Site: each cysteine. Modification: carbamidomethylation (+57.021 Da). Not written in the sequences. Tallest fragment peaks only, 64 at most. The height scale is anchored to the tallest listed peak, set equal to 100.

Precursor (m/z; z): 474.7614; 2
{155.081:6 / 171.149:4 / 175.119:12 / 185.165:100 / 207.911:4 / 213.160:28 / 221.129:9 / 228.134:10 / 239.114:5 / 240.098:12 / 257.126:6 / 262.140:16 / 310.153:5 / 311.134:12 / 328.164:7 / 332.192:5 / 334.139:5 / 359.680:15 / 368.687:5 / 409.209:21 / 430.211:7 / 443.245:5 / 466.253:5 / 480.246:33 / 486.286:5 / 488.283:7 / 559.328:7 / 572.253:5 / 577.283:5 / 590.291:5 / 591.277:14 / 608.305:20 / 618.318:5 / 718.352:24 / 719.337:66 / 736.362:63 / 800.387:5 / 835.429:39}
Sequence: IVQQAFDK
Match confidence: firm, 99%
Elemental formula: C43H69N11O13; Theoretical neutral mass: 947.5076 Da; Explained intensity: 80%; Cleavages seen: 6 of 7; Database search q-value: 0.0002; Species: Aquifex aeolicus; Stretches of unproven order: D7-K8
Ion assignments: {"a2": 185.165, "y6-NH3": 719.337, "y6": 736.362, "y7": 835.429, "y4": 480.246, "b2": 213.160, "y6-H2O": 718.352, "y3": 409.209, "y5": 608.305, "y2": 262.140, "y6-H2O^2": 359.680, "y5-NH3": 591.277, "internal VQ": 228.134, "internal QQA": 328.164, "internal QQ": 257.126, "precursor-NH3^2": 466.253, "y5-H2O": 590.291, "y6^2": 368.687, "internal AFD": 334.139}

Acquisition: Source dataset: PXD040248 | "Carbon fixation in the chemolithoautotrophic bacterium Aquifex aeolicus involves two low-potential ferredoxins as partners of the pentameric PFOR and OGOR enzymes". Organism: Aquifex aeolicus. Shotgun proteomic profiling of the chemolithoautotrophic hyperthermophile Aquifex aeolicus grown on hydrogen, thiosulfate and CO2, to check which carbon fixation enzymes (reverse TCA cycle, putative Wood-Ljungdahl-like pathway) are produced. These two runs are duplicate total-protein extracts prepared with the S-Trap method; there is no experimental contrast. Experimental condition: strain: VF5; material: cells; medium: SME mineral medium with H2/CO2 and thiosulfate; time: late exponential phase; extract: soluble fraction. The peptides result from digestion with trypsin. Spectra from Q Exactive, fragmentation method HCD.